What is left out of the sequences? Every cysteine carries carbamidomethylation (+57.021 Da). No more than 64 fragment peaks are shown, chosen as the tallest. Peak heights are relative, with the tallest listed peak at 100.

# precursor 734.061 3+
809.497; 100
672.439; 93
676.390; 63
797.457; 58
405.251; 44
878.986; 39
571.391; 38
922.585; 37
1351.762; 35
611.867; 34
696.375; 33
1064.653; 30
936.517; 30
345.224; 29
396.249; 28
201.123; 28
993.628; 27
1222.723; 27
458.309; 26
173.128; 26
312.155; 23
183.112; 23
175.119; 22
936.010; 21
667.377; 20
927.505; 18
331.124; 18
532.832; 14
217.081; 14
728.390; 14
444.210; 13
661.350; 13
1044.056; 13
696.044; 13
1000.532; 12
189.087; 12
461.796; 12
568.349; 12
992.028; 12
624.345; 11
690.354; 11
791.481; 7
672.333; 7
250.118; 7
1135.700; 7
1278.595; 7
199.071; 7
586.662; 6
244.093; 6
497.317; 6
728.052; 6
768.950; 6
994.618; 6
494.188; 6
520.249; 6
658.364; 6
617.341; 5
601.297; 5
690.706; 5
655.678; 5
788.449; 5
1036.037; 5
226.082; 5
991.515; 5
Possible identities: {"LSENYK[GG]ESAAALHTLLGLR": "99%"}
PTMs: a diglycine remnant of ubiquitin on K6 | Calculated monoisotopic mass: 2199.1648 Da | Bond coverage: 17 of 18 | Protein: Transforming growth factor beta activator LRRC33 (Nrros, Q8BMT4) | Location: 117-135 | Organism: Mus musculus
Explained peaks:
a2 173.128
y1 175.119
b2-H2O 183.112
int. SE-CO 189.087
int. SE-H2O 199.071
b2 201.123
int. SE 217.081
int. EN-H2O 226.082
int. EN 244.093
b3-H2O 312.155
int. SEN 331.124
y3 345.224
y7-H2O^2 396.249
y7^2 405.251
b4 444.210
y4 458.309
y8^2 461.796
int. SENY 494.188
y9^2 497.317
int. NYK[GG] 520.249
y10^2 532.832
y11^2 568.349
y5 571.391
y12^2 611.867
y16^3 624.345
y13-H2O^2 667.377
y6 672.439
y13^2 676.390
prec-H2O^3 728.052
prec-NH3^3 728.390
y14-H2O^2 788.449
y7-H2O 791.481
y14^2 797.457
y7 809.497
y15^2 878.986
y8 922.585
y16-NH3^2 927.505
y16^2 936.010
y16^2 13C 936.517
y17-H2O^2 991.515
y17-NH3^2 992.028
y9 993.628
y17^2 1000.532
y18^2 1044.056
y10 1064.653
y11 1135.700
y12 1222.723
b11 1278.595
y13 1351.762

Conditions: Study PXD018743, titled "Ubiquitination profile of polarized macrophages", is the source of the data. Taxonomy: Mus musculus. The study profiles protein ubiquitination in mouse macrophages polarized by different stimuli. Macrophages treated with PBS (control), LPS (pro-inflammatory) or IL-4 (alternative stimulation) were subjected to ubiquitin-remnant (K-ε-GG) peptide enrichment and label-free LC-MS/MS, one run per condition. Recorded for this sample: material: macrophages; treatment: interleukin-4; extract: K-ε-GG ubiquitin remnant peptide enrichment. Protease for the digest: trypsin. Recorded with HCD fragmentation (instrument: Q Exactive).